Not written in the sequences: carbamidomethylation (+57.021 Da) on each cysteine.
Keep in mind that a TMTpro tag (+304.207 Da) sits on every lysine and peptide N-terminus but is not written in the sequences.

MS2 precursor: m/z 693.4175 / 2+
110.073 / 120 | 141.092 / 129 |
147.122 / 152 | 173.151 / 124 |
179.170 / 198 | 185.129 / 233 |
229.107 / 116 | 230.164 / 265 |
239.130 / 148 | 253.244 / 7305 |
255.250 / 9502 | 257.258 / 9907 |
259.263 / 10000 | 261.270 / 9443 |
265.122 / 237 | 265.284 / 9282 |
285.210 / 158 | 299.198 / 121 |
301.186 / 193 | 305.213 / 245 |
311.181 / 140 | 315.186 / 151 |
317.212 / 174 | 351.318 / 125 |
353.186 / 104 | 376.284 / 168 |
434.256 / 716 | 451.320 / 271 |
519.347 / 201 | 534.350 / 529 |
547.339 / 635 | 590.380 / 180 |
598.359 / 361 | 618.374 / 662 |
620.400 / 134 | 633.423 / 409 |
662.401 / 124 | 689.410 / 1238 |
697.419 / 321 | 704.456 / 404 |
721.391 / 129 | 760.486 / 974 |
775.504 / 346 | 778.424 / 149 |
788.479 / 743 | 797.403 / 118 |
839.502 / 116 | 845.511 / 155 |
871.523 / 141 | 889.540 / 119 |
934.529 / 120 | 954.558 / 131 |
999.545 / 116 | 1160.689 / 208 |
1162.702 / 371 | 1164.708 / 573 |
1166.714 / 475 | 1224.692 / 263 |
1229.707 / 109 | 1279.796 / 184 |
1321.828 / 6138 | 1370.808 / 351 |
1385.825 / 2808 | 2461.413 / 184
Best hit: EIAAVM[+15.9949]K
Posterior probability: 0.90
Modified residues: oxidation on M6
Formula: C49[13C]14H110N10[15N]4O17S
Calculated mass: 1384.8245 Da
Mass error: -2.9 ppm
Matched intensity: 13%
Bonds covered: 6 of 6
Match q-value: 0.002
Observed mass: 1384.820 Da
Interpreted peaks: y1+ = 451.320, y2+ = 598.359, y3+ = 697.419, y5+ = 839.502, b1+ = 434.256, b2+ = 547.339, b3+ = 618.374, b4+ = 689.410, b5+ = 788.479, y3-CH4SO+ = 633.423, y4-CH4SO+ = 704.456, b6-CH4SO+ = 871.523, a2+ = 519.347, a3+ = 590.380, a5+ = 760.486, precursor+ = 1385.825, cleaved tag = 305.213

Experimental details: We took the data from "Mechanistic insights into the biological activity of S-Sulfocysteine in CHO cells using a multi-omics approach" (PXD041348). Sample source (organism): Cricetulus griseus. Conditions of this sample: run type: fraction series; strain: CHO-K1 GS; material: cells; extract: tryptic peptides, high pH reversed-phase fraction; fraction: fraction 3. Digestion: trypsin. Instrument for these spectra: timsTOF Pro.